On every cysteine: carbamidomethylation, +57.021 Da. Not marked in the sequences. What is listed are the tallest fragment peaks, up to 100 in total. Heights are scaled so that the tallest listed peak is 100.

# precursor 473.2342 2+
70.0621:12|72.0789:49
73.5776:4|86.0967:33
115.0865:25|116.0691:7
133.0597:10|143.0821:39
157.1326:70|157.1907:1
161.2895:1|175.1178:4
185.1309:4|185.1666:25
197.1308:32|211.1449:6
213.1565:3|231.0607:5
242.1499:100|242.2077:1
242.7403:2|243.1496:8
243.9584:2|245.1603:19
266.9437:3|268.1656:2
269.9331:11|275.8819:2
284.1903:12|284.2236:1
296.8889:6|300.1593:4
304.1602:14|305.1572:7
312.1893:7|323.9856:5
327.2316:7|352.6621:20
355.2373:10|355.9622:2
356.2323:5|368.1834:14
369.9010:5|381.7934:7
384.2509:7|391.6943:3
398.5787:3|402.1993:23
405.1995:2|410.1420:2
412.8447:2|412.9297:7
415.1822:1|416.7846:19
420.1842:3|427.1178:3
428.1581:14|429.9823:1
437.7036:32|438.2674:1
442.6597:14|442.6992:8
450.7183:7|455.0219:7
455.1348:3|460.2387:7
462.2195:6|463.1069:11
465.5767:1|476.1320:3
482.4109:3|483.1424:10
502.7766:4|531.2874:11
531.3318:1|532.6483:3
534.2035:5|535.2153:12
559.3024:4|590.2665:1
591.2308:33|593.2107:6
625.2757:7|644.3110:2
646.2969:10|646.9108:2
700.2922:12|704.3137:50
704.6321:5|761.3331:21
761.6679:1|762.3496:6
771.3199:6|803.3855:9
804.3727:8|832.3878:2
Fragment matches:
242.1499	b3+
704.3137	y6+
72.0789	V immonium
143.0821	b2+
591.2308	y5+
86.0967	L/I immonium
115.0865	a2+
402.1993	y7++
352.6621	y6++
304.1602	y2+
355.2373	b4+
803.3855	y7+
175.1178	y1+
Best candidate: AAVLGDDER (confidence 0.90)
Calculated monoisotopic mass: 944.4563 Da
Mass error: -2.6 ppm

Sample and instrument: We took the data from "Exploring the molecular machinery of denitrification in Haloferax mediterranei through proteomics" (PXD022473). Species of origin: Haloferax mediterranei ATCC 33500. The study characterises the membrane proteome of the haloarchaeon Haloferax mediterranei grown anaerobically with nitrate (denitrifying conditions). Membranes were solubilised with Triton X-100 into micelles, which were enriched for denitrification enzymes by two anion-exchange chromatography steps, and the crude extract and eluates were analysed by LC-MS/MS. Sample details: strain: R-4 (ATCC 33500); material: membrane fraction (detergent micelles); genotype: wild type; treatment: anaerobic with 50 mM nitrate (denitrifying); time: 6 days anaerobic incubation; medium: 20% salt water with 0.5% yeast extract; extract: Triton X-100 solubilised membrane proteins; method: reversed-phase peptide LC, positive ESI QTOF, Auto MS/MS. Peptides were produced with trypsin as the protease. Note that fragmentation was by CID.